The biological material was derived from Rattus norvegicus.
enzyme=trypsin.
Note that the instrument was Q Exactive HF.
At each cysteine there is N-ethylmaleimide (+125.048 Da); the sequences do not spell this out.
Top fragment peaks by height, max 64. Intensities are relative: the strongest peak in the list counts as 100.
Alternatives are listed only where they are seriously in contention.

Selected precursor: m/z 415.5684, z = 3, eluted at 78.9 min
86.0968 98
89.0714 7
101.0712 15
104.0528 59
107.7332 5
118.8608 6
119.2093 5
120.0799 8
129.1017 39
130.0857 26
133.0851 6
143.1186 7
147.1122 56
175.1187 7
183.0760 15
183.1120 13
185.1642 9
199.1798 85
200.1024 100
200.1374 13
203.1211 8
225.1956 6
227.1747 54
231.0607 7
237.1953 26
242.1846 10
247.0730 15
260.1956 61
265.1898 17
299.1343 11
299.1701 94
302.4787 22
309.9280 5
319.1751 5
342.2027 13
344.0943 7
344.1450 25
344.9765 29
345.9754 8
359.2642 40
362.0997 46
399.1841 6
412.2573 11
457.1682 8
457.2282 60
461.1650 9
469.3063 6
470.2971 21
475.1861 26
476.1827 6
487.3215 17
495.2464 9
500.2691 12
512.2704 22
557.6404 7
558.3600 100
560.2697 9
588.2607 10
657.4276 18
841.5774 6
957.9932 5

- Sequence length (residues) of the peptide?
  It contains 11 residues.

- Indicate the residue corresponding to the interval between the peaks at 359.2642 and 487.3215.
  A residue mass of 128.0586, that of glutamine (Q), matches the observed gap of 128.0573.

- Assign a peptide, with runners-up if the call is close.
  LIDDMVAQVLK
Assignment confidence: 99%

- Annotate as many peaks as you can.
  147.1122	y1
260.1956	y2
359.2642	y3
487.3215	y4
558.3600	y5
657.4276	y6
227.1747	b2
342.2027	b3
457.2282	b4
129.1017	y1-H2O
130.0857	y1-NH3
242.1846	y2-H2O
470.2971	y4-NH3
199.1798	a2
200.1024	int. AQ
231.0607	int. DD
247.0730	int. DM
299.1701	int. VAQ
344.1450	int. IDD
362.0997	int. DDM
412.2573	int. AQVL
461.1650	int. DDMV
475.1861	int. IDDM
86.0968	Imm-L/I
101.0712	Imm-Q
104.0528	Imm-M

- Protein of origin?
  Isocitrate dehydrogenase [NADP], mitochondrial (Idh2, P56574), residues 289 to 299.

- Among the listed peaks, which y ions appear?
  y1, y2, y3, y4, y5 and y6.